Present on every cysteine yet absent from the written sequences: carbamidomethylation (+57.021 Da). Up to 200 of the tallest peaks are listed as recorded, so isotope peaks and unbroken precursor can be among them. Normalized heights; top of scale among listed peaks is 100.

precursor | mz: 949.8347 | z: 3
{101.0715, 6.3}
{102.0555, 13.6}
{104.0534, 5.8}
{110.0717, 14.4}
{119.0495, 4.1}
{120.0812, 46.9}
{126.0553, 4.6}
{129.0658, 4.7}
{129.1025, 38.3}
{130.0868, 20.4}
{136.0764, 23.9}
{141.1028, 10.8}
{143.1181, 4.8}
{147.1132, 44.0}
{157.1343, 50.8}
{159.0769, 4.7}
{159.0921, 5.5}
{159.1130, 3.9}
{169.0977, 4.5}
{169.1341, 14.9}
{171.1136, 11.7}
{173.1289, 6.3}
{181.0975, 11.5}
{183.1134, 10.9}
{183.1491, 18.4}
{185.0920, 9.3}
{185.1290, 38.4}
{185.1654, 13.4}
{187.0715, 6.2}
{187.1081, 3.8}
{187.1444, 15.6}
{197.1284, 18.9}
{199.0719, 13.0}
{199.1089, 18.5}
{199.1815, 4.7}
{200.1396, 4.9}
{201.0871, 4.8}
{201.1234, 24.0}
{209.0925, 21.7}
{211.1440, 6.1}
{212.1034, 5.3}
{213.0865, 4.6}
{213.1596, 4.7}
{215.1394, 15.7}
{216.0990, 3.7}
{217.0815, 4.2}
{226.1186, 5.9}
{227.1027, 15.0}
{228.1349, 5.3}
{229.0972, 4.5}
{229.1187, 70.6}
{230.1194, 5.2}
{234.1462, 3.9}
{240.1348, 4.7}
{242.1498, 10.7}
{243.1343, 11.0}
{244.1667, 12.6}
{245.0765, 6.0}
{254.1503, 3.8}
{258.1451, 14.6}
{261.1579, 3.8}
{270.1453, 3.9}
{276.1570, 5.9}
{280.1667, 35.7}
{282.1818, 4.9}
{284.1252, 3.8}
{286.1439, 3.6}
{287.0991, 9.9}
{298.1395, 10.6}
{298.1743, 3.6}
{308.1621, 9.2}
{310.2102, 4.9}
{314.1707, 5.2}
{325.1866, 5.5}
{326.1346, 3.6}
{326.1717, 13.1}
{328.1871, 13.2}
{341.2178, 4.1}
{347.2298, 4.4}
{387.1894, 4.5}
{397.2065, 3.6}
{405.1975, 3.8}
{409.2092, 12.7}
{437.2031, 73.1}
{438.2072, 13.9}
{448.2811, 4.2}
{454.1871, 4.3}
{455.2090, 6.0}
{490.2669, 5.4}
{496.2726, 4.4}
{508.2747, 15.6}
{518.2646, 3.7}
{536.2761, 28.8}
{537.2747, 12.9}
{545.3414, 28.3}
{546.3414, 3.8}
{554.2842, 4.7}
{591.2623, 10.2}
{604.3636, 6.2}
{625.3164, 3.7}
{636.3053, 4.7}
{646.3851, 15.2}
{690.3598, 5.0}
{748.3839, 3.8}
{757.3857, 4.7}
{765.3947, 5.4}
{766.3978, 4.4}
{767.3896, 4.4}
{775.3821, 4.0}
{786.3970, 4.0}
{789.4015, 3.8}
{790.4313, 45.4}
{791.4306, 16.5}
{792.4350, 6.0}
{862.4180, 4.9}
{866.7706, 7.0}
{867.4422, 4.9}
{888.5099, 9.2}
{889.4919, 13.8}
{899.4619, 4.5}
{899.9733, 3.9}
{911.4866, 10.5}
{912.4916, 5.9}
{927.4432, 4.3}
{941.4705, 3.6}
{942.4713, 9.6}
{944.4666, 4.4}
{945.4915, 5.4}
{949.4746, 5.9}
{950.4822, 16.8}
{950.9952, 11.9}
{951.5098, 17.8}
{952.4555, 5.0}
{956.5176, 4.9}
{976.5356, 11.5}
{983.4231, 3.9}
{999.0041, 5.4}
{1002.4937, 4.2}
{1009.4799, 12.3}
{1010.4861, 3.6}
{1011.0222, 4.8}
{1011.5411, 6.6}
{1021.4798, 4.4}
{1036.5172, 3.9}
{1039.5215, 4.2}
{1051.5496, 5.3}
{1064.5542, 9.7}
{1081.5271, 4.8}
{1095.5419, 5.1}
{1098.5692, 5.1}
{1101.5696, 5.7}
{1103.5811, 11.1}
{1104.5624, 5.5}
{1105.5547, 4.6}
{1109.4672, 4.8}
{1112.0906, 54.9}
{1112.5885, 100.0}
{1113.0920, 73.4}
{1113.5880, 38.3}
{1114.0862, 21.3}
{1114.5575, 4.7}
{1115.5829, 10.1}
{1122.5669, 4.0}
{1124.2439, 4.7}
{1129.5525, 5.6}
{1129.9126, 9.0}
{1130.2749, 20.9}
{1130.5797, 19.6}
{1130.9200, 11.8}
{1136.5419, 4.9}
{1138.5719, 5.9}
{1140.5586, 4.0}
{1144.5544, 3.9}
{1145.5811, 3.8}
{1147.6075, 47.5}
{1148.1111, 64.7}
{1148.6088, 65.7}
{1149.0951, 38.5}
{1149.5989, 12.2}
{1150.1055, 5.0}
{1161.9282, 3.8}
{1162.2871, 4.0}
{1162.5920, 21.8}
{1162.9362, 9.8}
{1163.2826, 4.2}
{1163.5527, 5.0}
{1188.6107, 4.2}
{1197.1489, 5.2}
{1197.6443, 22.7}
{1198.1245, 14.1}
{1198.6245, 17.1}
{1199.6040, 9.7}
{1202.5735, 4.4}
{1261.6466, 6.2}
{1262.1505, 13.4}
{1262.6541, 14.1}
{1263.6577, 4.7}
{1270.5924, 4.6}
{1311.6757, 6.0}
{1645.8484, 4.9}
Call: EPVEVAPSQLSAFRTLLFSALGEEEK
How sure: 90%
Modified residues: none; Chemical formula: C128H203N31O42; Calculated monoisotopic mass: 2846.4702 Da; Mass error: +4.2 ppm; Intensity explained: 40%; Protein match: Carbonic anhydrase 5A, mitochondrial (CA5A, P35218); Taxon: Homo sapiens; Measured neutral mass: 2846.482 Da; Stretches of unproven order: E1-P2, P7-L16, A20-L21, G22-E23
Assignments:
1112.59 → y20^2+ isotope
1113.09 → y20^2+ 2nd isotope
437.20 → b4-H2O
1148.61 → y21^2+ 2nd isotope
1148.11 → y21^2+ isotope
1112.09 → y20^2+
1147.61 → y21^2+
120.08 → immonium F
147.11 → y1
129.10 → y1-H2O
1113.59 → y20^2+ 3rd isotope
536.28 → b5-H2O
209.09 → b2-H2O
130.09 → y1-NH3
199.11 → a2
227.10 → b2
258.15 → y2-H2O
438.21 → b4-H2O isotope
102.06 → a1
328.19 → int(VEV)
326.17 → b3
537.27 → b5-H2O isotope
1009.48 → y9
1103.58 → y20-NH3^2+
242.15 → int(ALG)
911.49 → b17-NH3^2+
591.26 → y5
308.16 → b3-H2O
1011.54 → y18-NH3^2+
101.07 → immonium Q
455.21 → b4
276.16 → y2
1104.56 → y10-H2O
1197.15 → y22^2+
862.42 → y8
554.28 → b5
387.19 → y3-H2O
1122.57 → y10
775.38 → y7
405.20 → y3
625.32 → b6
298.17 → a3
1010.49 → y9 isotope
397.21 → int(EVAP)

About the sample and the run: Sample organism: Homo sapiens. Conditions of this sample: method: Q Exactive, LC-MS/MS. The peptides come from proteins digested with trypsin. The experiment used HCD for fragmentation.